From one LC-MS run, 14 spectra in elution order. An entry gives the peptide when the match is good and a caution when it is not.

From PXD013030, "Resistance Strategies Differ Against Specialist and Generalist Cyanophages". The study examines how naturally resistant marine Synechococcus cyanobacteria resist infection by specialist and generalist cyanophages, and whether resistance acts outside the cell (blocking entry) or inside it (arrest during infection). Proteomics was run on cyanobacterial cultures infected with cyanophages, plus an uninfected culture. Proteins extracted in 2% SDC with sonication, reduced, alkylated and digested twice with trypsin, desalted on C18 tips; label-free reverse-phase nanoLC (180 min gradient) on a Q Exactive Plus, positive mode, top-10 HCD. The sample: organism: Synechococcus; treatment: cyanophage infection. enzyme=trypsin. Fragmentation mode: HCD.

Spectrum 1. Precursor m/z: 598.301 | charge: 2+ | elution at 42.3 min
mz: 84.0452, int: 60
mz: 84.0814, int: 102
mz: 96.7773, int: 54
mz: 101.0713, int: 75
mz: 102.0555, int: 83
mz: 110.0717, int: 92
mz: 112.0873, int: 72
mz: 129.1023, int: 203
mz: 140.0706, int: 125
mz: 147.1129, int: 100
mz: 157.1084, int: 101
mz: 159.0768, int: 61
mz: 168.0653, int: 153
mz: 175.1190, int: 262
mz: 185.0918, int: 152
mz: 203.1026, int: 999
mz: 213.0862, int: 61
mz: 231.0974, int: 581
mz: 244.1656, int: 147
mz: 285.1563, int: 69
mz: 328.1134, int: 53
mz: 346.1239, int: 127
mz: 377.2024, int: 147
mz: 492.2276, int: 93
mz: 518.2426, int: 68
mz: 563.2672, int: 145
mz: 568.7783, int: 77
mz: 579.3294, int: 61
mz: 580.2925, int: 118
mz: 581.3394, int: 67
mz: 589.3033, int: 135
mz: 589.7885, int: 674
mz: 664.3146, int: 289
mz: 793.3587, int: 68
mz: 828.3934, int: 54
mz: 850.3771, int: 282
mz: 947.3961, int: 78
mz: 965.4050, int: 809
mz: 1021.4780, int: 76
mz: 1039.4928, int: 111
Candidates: {"RPNPAGNANER": "good"}
What each peak is: 175.1190 -> y_1, 828.3934 -> y_8, 1039.4928 -> y_10, 1021.4780 -> b_10, 157.1084 -> y_1-H2O, 589.3033 -> precursor-H2O++, 589.7885 -> precursor-NH3++, 84.0452 -> imm. E-H2O, 102.0555 -> imm. E, 112.0873 -> imm. R-NH3

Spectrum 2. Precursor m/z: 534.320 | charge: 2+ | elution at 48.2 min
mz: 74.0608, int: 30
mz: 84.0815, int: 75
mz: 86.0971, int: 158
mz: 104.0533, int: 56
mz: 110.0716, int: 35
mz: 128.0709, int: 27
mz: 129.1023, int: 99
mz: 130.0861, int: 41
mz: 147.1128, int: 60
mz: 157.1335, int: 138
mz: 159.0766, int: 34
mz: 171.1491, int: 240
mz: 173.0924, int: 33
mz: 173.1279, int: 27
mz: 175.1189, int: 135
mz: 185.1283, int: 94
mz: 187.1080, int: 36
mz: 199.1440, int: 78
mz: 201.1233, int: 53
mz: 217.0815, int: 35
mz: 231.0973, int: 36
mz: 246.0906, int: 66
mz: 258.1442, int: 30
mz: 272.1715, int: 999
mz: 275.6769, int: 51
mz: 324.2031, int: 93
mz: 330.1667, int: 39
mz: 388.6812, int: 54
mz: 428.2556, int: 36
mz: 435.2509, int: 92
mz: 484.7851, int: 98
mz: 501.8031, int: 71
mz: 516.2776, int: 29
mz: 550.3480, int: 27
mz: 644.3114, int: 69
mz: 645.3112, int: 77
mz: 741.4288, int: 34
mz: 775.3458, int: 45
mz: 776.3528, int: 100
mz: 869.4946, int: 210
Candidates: {"VVGANNRPLK": "good"}
What each peak is: 147.1128 -> y_1, 741.4288 -> y_6, 869.4946 -> y_8, 435.2509 -> y_8++, 484.7851 -> y_9++, 199.1440 -> b_2, 129.1023 -> y_1-H2O, 130.0861 -> y_1-NH3, 171.1491 -> a_2, 84.0815 -> imm. K-NH3, 86.0971 -> imm. L/I

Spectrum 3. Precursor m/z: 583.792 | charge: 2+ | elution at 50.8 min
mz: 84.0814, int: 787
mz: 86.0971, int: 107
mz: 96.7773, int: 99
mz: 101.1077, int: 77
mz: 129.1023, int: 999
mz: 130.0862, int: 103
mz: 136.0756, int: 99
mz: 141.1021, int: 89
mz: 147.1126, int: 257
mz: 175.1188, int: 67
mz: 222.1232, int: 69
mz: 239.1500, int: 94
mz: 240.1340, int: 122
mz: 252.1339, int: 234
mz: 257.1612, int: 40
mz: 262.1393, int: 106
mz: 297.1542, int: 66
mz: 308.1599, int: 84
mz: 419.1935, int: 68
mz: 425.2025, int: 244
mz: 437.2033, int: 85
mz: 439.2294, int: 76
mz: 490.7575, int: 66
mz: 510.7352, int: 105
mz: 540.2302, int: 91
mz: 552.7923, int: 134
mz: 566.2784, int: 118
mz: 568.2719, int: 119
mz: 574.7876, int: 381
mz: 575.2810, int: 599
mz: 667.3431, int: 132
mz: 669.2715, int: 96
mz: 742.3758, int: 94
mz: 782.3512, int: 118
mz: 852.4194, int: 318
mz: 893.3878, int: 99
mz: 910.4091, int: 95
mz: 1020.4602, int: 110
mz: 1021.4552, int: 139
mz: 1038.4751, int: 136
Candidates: {"KQQIEDYDK": "good"}
What each peak is: 147.1126 -> y_1, 262.1393 -> y_2, 425.2025 -> y_3, 540.2302 -> y_4, 669.2715 -> y_5, 782.3512 -> y_6, 910.4091 -> y_7, 1038.4751 -> y_8, 257.1612 -> b_2, 742.3758 -> b_6, 1020.4602 -> b_8, 510.7352 -> b_8++, 129.1023 -> y_1-H2O, 130.0862 -> y_1-NH3, 893.3878 -> y_7-NH3, 1021.4552 -> y_8-NH3, 239.1500 -> b_2-H2O, 240.1340 -> b_2-NH3, 101.1077 -> a_1, 574.7876 -> precursor-H2O++, 575.2810 -> precursor-NH3++, 84.0814 -> imm. K-NH3, 86.0971 -> imm. L/I, 136.0756 -> imm. Y

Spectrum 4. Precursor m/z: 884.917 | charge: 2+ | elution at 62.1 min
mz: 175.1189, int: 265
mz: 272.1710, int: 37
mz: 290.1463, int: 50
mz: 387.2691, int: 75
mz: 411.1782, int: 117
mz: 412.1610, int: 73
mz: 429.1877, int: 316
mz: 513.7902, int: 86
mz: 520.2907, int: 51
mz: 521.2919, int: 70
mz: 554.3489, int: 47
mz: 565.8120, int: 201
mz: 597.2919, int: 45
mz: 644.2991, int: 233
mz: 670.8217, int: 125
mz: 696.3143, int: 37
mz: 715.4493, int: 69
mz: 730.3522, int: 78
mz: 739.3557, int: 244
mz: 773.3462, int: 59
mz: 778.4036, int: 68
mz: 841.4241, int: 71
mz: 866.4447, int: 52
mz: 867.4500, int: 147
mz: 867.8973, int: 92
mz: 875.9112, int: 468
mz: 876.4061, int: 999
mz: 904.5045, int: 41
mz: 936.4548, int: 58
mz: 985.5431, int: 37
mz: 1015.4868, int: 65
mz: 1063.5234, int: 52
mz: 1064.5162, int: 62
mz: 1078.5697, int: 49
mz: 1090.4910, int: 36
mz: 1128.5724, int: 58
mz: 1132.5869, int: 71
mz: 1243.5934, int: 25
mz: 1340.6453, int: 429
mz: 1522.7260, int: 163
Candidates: no reliable match

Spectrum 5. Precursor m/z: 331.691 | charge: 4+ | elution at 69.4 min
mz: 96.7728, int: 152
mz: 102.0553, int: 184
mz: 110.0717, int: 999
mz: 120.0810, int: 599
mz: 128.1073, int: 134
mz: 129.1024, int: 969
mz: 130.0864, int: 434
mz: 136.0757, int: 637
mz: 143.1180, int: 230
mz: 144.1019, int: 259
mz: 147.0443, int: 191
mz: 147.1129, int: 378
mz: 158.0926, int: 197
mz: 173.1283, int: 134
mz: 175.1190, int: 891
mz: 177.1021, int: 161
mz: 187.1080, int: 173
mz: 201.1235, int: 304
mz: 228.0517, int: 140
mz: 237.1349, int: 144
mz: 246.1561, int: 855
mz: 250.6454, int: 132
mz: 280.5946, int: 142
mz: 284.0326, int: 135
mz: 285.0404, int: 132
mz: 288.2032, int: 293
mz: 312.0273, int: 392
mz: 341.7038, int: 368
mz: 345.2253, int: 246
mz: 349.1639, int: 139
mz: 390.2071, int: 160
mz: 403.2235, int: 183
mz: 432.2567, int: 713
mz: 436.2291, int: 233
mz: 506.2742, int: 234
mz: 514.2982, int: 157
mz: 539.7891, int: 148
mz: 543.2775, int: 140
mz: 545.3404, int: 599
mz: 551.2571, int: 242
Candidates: {"VKEADVHLSVAR": "firm"}
What each peak is: 175.1190 -> y_1, 246.1561 -> y_2, 345.2253 -> y_3, 432.2567 -> y_4, 545.3404 -> y_5, 341.7038 -> y_6++, 543.2775 -> b_5, 390.2071 -> b_7++, 158.0926 -> y_1-NH3, 173.1283 -> internal-LS-CO, 187.1080 -> internal-SV, 201.1235 -> internal-LS, 237.1349 -> internal-VH, 102.0553 -> imm. E, 110.0717 -> imm. H

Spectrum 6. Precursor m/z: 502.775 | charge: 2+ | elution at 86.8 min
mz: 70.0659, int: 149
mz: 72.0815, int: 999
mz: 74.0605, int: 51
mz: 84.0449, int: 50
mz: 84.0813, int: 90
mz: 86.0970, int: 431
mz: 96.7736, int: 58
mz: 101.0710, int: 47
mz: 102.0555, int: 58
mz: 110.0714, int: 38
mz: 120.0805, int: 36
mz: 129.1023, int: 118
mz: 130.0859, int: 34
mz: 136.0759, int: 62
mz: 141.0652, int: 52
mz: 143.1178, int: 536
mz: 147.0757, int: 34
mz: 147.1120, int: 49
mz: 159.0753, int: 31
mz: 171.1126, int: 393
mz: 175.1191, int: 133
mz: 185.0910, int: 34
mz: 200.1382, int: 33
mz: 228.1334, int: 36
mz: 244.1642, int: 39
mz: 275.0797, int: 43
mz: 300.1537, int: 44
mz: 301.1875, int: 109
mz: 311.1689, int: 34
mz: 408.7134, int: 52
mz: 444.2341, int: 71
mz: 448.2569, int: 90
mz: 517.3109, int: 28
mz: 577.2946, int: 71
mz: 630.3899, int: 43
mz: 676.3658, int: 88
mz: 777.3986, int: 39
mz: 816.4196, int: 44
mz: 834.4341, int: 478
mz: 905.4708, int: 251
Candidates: {"VAGTVEFGPK": "firm"}
What each peak is: 147.1120 -> y_1, 244.1642 -> y_2, 301.1875 -> y_3, 448.2569 -> y_4, 577.2946 -> y_5, 676.3658 -> y_6, 777.3986 -> y_7, 834.4341 -> y_8, 905.4708 -> y_9, 171.1126 -> b_2, 228.1334 -> b_3, 129.1023 -> y_1-H2O, 130.0859 -> y_1-NH3, 816.4196 -> y_8-H2O, 408.7134 -> y_8-H2O++, 444.2341 -> y_9-H2O++, 311.1689 -> b_4-H2O, 143.1178 -> a_2, 200.1382 -> a_3, 141.0652 -> internal-GT-H2O, 159.0753 -> internal-GT, 70.0659 -> imm. P, 72.0815 -> imm. V, 74.0605 -> imm. T, 84.0449 -> imm. E-H2O, 84.0813 -> imm. K-NH3, 102.0555 -> imm. E, 120.0805 -> imm. F

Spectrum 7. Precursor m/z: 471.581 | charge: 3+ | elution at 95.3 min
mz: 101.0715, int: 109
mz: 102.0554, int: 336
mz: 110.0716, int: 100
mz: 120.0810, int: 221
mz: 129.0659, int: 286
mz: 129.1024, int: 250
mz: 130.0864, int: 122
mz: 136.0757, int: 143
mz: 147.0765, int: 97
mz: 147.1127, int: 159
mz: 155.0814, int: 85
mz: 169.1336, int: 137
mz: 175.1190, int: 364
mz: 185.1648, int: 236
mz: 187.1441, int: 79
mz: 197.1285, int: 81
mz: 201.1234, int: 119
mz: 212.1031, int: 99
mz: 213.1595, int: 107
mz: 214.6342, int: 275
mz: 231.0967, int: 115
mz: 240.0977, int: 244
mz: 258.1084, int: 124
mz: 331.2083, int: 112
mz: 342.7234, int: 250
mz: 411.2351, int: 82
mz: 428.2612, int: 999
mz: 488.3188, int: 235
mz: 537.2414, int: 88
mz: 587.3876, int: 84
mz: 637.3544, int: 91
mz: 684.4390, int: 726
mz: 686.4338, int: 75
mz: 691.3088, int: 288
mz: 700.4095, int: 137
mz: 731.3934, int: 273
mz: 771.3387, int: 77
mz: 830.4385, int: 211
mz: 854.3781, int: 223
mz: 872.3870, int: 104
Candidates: {"GVNHEYATIPGVR": "firm"}
What each peak is: 175.1190 -> y_1, 331.2083 -> y_3, 428.2612 -> y_4, 214.6342 -> y_4++, 537.2414 -> b_5, 771.3387 -> b_7, 872.3870 -> b_8, 411.2351 -> y_4-NH3, 854.3781 -> b_8-H2O, 129.1024 -> a_2, 102.0554 -> imm. E, 110.0716 -> imm. H, 136.0757 -> imm. Y

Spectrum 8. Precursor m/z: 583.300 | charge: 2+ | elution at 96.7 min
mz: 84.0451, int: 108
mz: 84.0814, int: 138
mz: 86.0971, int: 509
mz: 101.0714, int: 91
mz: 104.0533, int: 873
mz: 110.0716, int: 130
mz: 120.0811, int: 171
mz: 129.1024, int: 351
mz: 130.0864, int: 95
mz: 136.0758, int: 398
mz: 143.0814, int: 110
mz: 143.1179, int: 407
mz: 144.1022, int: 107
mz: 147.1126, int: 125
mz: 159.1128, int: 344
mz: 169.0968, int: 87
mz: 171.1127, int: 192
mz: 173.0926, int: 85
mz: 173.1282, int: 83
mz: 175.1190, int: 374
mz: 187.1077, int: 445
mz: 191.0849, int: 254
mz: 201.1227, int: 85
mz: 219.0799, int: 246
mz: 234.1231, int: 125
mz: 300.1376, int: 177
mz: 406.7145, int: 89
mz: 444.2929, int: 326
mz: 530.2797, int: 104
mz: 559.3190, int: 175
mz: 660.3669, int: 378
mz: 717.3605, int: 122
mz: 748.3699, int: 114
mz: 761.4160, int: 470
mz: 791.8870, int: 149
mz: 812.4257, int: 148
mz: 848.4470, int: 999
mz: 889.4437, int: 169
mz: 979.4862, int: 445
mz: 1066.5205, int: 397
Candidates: {"VSMSTTDGLVR": "firm"}
What each peak is: 175.1190 -> y_1, 444.2929 -> y_4, 559.3190 -> y_5, 660.3669 -> y_6, 761.4160 -> y_7, 848.4470 -> y_8, 979.4862 -> y_9, 1066.5205 -> y_10, 187.1077 -> b_2, 169.0968 -> b_2-H2O, 300.1376 -> b_3-H2O, 159.1128 -> a_2, 143.1179 -> internal-GL-CO, 171.1127 -> internal-GL, 191.0849 -> internal-SM-CO, 219.0799 -> internal-SM, 86.0971 -> imm. L/I, 104.0533 -> imm. M

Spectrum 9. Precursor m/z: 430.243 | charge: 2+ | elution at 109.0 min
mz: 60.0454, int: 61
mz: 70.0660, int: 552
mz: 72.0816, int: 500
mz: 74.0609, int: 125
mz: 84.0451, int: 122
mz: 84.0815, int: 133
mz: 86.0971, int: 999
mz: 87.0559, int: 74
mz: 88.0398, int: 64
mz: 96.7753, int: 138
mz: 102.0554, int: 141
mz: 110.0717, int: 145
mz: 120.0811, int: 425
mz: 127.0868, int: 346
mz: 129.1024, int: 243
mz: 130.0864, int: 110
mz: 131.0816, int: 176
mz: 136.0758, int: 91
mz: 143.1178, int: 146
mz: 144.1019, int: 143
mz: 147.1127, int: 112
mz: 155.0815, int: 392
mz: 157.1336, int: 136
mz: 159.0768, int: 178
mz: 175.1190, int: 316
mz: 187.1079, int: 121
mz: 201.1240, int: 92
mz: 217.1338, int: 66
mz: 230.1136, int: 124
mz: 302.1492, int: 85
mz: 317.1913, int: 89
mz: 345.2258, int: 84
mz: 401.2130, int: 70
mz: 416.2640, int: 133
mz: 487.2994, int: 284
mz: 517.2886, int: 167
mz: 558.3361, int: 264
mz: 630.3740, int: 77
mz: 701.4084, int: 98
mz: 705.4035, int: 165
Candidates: {"SAALGWVR": "firm"}
What each peak is: 175.1190 -> y_1, 517.2886 -> y_4, 630.3740 -> y_5, 701.4084 -> y_6, 159.0768 -> b_2, 230.1136 -> b_3, 60.0454 -> a_1, 131.0816 -> a_2, 72.0816 -> imm. V, 86.0971 -> imm. L/I

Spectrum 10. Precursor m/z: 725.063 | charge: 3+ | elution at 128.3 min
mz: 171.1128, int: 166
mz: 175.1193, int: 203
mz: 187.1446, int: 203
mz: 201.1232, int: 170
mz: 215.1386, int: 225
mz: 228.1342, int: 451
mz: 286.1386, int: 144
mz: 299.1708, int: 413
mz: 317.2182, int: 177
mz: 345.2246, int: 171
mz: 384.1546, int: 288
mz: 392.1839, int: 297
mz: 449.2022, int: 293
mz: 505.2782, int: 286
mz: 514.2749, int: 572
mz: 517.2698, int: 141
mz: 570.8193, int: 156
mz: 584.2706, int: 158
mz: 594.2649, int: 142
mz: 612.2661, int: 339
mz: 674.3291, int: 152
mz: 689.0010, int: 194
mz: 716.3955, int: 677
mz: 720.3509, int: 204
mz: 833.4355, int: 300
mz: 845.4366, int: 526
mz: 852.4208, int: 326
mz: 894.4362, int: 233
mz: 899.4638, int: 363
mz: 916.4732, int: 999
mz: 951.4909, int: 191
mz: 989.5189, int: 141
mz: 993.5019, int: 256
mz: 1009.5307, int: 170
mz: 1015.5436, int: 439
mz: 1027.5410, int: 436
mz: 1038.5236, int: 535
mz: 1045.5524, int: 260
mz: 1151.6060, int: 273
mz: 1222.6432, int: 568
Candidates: not identified

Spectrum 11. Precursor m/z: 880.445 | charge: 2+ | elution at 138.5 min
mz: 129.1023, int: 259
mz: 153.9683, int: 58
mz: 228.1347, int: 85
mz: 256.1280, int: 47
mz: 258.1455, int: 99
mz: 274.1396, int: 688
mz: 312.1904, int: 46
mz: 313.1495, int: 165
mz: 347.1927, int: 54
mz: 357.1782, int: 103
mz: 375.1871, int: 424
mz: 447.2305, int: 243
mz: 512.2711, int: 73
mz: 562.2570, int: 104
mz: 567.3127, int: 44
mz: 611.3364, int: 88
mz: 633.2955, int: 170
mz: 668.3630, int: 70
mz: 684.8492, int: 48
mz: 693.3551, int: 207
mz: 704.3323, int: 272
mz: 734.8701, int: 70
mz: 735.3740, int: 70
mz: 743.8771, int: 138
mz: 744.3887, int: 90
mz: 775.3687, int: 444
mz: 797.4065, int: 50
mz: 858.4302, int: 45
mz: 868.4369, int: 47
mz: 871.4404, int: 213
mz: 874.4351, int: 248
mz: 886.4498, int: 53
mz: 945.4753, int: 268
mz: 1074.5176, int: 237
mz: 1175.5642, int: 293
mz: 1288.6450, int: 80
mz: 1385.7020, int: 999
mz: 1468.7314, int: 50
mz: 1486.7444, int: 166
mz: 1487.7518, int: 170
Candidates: {"SK(+58.01)TPLTEAVAAADSQGR": "fair"}
What each peak is: 447.2305 -> y_4, 562.2570 -> y_5, 633.2955 -> y_6, 704.3323 -> y_7, 775.3687 -> y_8, 874.4351 -> y_9, 945.4753 -> y_10, 1074.5176 -> y_11, 1175.5642 -> y_12, 1288.6450 -> y_13, 1385.7020 -> y_14, 693.3551 -> y_14++, 1486.7444 -> y_15, 743.8771 -> y_15++, 274.1396 -> b_2, 375.1871 -> b_3, 886.4498 -> b_8, 1468.7314 -> y_15-H2O, 734.8701 -> y_15-H2O++, 256.1280 -> b_2-H2O, 357.1782 -> b_3-H2O, 567.3127 -> b_5-H2O, 668.3630 -> b_6-H2O, 797.4065 -> b_7-H2O, 868.4369 -> b_8-H2O, 347.1927 -> a_3, 871.4404 -> precursor-H2O++, 312.1904 -> internal-TPL, 512.2711 -> internal-PLTEA, 611.3364 -> internal-PLTEAV, 735.3740 -> y_15-H2O++ 13C, 744.3887 -> y_15++ 13C, 1487.7518 -> y_15 13C

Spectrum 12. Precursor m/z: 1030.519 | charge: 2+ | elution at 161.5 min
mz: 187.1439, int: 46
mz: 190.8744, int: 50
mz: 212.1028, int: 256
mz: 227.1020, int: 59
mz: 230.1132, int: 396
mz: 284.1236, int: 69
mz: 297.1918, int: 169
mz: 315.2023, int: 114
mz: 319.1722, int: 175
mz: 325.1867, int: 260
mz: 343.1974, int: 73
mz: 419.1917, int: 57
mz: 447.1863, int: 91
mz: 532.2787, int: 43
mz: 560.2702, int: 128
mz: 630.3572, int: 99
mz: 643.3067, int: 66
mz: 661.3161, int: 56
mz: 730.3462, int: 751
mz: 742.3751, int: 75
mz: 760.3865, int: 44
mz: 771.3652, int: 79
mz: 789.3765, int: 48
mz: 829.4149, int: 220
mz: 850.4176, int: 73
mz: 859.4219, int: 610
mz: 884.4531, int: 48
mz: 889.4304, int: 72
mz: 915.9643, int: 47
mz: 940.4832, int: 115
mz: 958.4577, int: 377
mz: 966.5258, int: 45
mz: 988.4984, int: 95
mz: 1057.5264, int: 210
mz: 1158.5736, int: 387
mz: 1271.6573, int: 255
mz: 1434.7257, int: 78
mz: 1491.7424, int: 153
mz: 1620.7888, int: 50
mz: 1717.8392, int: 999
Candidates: {"GATIPEGYLEVEVVQRDGQ": "good"}
What each peak is: 1158.5736 -> y_10, 1271.6573 -> y_11, 1434.7257 -> y_12, 1491.7424 -> y_13, 1620.7888 -> y_14, 1717.8392 -> y_15, 859.4219 -> y_15++, 915.9643 -> y_16++, 230.1132 -> b_3, 343.1974 -> b_4, 789.3765 -> b_8, 850.4176 -> y_15-H2O++, 212.1028 -> b_3-H2O, 325.1867 -> b_4-H2O, 771.3652 -> b_8-H2O, 884.4531 -> b_9-H2O, 315.2023 -> a_4, 227.1020 -> internal-PE, 284.1236 -> internal-PEG, 447.1863 -> internal-PEGY, 560.2702 -> internal-PEGYL

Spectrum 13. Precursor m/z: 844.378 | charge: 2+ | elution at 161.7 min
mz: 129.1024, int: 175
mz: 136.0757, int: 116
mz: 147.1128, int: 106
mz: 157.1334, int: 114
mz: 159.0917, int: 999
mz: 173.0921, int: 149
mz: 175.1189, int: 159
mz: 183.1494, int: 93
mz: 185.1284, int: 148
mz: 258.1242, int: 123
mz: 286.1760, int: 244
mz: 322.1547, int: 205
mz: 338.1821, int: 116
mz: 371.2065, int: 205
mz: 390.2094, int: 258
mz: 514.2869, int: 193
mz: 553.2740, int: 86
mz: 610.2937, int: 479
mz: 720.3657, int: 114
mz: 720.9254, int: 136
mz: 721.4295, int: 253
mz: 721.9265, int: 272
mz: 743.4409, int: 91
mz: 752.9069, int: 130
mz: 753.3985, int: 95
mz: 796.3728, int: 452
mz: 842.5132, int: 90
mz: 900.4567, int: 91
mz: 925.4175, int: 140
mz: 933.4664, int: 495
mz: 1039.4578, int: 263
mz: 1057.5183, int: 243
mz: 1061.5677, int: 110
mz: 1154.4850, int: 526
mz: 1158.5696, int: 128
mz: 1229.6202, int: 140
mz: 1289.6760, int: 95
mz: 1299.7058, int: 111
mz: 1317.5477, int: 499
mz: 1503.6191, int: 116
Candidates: {"IAWYDNEWGYSQR": "good", "LAWYDNEWGYSQR": "speculative"}
What each peak is under the best match: 175.1189 -> y_1, 390.2094 -> y_3, 553.2740 -> y_4, 610.2937 -> y_5, 796.3728 -> y_6, 925.4175 -> y_7, 1039.4578 -> y_8, 1154.4850 -> y_9, 1317.5477 -> y_10, 1503.6191 -> y_11, 185.1284 -> b_2, 371.2065 -> b_3, 157.1334 -> a_2, 258.1242 -> internal-AW, 136.0757 -> imm. Y, 159.0917 -> imm. W

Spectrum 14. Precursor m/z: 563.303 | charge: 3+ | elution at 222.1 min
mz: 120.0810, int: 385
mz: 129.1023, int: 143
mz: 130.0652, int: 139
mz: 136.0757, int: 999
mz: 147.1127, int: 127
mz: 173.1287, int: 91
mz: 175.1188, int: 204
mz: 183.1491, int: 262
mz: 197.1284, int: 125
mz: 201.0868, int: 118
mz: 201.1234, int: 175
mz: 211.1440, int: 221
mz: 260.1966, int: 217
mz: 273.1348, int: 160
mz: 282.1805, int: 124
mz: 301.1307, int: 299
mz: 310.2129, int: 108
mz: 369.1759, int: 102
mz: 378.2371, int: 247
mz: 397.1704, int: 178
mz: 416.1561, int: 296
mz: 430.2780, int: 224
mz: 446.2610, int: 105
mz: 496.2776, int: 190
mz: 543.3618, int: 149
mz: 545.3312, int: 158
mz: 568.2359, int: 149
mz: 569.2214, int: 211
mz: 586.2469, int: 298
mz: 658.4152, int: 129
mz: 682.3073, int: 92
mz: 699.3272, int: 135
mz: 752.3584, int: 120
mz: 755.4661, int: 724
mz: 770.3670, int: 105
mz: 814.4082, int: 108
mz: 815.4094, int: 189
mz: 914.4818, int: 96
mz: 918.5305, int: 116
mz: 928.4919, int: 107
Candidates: {"(+57.02)-EGGLGDLAYPLVADLK": "tentative", "E(+57.02)GGLGDLAYPLVADLK": "speculative", "EGGLGD(+57.02)LAYPLVADLK": "speculative"}
What each peak is under the best match: 147.1127 -> y_1, 260.1966 -> y_2, 446.2610 -> y_4, 545.3312 -> y_5, 658.4152 -> y_6, 755.4661 -> y_7, 378.2371 -> y_7++, 918.5305 -> y_8, 586.2469 -> b_6, 699.3272 -> b_7, 770.3670 -> b_8, 129.1023 -> y_1-H2O, 568.2359 -> b_6-H2O, 752.3584 -> b_8-H2O, 183.1491 -> internal-PL-CO, 211.1440 -> internal-PL, 310.2129 -> internal-PLV, 496.2776 -> internal-PLVAD, 136.0757 -> imm. Y